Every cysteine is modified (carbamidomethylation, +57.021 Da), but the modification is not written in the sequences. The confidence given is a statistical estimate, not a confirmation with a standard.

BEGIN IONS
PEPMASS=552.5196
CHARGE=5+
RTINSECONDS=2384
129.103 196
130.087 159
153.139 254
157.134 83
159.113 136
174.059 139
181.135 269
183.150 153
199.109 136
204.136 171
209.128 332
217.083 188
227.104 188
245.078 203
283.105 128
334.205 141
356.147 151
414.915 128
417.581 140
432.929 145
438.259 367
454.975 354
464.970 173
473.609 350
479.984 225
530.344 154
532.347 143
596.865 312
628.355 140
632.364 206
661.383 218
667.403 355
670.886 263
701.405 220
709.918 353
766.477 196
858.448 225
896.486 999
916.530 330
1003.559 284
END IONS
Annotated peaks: y4 = 530.344; y5 +H = 667.403; y5++ = 334.205; y6 +V = 766.477; y9++ +LAL = 532.347; y10++ +E = 596.865; y11++ +E = 661.383; y12++ +P = 709.918; y12+++ = 473.609; b12++ = 670.886; y1-H2O = 129.103; y1-NH3 = 130.087; y12-NH3++ = 701.405; b16-NH3++ = 896.486; int. PE-CO = 199.109; int. ED-CO = 217.083; int. PE = 227.104; int. ED = 245.078; int. PEE = 356.147
Rank 1: TTLKREDKSPIAPEELALVHNLRK
Posterior probability: 90%
Could also be: nothing close
PTMs: none
Formula: C121H208N36O37
Monoisotopic mass: 2757.5501 Da
Mass error: +4.2 ppm
Bond coverage: 7 of 23
Protein match: Small ribosomal subunit protein mS29 (DAP3, P51398)
Location: 272-295
Precursor neutral mass: 2757.562 Da
Order not shown by the fragments: T1-A12, L16-L18, N21-K24

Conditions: Species: Homo sapiens. Cleavage enzyme: trypsin. Fragmentation by HCD.